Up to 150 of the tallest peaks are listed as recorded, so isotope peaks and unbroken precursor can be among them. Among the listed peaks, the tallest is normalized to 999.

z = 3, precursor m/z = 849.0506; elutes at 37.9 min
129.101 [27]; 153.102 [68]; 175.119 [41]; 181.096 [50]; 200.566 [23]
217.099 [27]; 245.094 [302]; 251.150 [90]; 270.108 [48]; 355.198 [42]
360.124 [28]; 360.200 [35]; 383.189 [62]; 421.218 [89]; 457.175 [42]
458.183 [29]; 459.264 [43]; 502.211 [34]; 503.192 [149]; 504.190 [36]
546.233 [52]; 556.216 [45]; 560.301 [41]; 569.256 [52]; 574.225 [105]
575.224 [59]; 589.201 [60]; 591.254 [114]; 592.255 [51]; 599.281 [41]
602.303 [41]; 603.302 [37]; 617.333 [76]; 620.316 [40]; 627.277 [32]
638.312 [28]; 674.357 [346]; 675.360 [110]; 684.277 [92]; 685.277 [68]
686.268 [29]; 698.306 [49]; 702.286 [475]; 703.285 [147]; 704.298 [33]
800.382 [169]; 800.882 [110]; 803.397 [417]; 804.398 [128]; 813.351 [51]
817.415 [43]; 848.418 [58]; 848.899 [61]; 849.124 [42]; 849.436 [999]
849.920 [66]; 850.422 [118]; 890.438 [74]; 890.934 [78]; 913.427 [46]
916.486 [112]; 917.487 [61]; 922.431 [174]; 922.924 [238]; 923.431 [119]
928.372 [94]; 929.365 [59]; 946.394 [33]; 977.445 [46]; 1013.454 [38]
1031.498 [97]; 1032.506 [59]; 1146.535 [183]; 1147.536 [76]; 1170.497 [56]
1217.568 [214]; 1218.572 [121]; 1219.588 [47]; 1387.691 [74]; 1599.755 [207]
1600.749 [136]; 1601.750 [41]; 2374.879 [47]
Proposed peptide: LHC[+47.9847]TAQPM[+15.9949]PDGLADDIEGGTVNAR
Confidence in the match: favoured
Also possible: LHC[+47.9847]TAQP[+15.9949]MPDGLADDIEGGTVNAR [outside chance]
Protein: Elongation factor 2 (eef-2, P29691)
Location: 596-619
Protein's organism: Caenorhabditis elegans
Neutral mass: 2544.130 Da
Ion assignments for the first candidate:
y1	175.119
int(PM[+15.9949]-CO)	217.099
int(PM[+15.9949])	245.094
b2	251.150
int(PDG)	270.108
int(M[+15.9949]PD)	360.124
y3	360.200
int(PDGL)	383.189
int(PM[+15.9949]PD)	457.175
y4	459.264
b4	503.192
a5	546.233
b5-H2O	556.216
int(PDGLAD)	569.256
b5	574.225
b5 isotope	575.224
y6	617.333
int(PM[+15.9949]PDGL)	627.277
y7	674.357
y7 isotope	675.360
b6-H2O	684.277
b6-H2O isotope	685.277
b6	702.286
b6 isotope	703.285
y16++	800.382
y16++ isotope	800.882
y8	803.397
y8 isotope	804.398
y18-H2O++	913.427
y9	916.486
y9 isotope	917.487
y18++	922.431
y18++ isotope	922.924
y18++ 2nd isotope	923.431
b8-H2O	928.372
y19-H2O++	977.445
y20-NH3++	1013.454
y10	1031.498
y10 isotope	1032.506
y11	1146.535
y11 isotope	1147.536
y12	1217.568
y12 isotope	1218.572
y14	1387.691
y16	1599.755
y16 isotope	1600.749
y16 2nd isotope	1601.750

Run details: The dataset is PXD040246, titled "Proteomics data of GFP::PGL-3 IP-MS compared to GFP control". Sample origin: Caenorhabditis elegans. Sample conditions: material: embryos; treatment: heat stress (26 °C); extract: GFP-Trap immunoprecipitation. The proteins underwent trypsin digestion. How were the spectra acquired? On Orbitrap Exploris 480, using HCD.